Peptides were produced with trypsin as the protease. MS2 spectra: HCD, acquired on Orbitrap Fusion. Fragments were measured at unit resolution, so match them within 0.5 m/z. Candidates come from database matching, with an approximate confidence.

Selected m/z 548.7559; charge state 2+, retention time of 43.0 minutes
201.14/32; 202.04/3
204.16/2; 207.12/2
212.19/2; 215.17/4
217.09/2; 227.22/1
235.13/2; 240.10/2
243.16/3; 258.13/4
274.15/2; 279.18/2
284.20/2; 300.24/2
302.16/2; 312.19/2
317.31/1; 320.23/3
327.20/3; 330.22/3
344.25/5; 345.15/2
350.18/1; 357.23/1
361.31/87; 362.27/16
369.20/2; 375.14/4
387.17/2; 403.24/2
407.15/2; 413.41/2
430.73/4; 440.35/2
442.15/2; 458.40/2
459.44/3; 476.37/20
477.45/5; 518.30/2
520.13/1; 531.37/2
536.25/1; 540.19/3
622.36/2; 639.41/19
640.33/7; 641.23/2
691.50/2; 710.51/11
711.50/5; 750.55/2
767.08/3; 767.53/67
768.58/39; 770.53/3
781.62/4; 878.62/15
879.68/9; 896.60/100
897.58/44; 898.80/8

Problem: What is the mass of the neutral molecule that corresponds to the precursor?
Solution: The neutral mass is 1095.497 Da, from (m/z − 1.00728) × 2.

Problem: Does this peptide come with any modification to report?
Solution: No, none to report.

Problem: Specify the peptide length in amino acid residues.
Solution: It has 9 residues.

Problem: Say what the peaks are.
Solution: 361.31: y2, 476.37: y3, 639.41: y4, 320.23: y4^2, 710.51: y5, 767.53: y6, 896.60: y7, 201.14: b2, 330.22: b3, 344.25: y2-NH3, 459.44: y3-NH3, 622.36: y4-NH3, 878.62: y7-H2O, 312.19: b3-H2O, 440.35: b5-H2O, 302.16: a3, 362.27: y2 13C, 477.45: y3 13C, 640.33: y4 13C, 711.50: y5 13C, 768.58: y6 13C, 879.68: y7-H2O 13C, 897.58: y7 13C

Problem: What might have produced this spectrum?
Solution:
1) SLEGAYDWR	confident, 99%

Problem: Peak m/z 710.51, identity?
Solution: The ion y5 accounts for m/z 710.51: the last 5 residues (AYDWR), charge 1+.

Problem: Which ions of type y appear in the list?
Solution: y2, y3, y4, y5, y6 and y7.

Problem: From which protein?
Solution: ATP-dependent RNA helicase DEAH11, chloroplastic (At4g01020, P0CE10), residues 278 to 286; the same sequence is also encoded elsewhere (other genes: 2).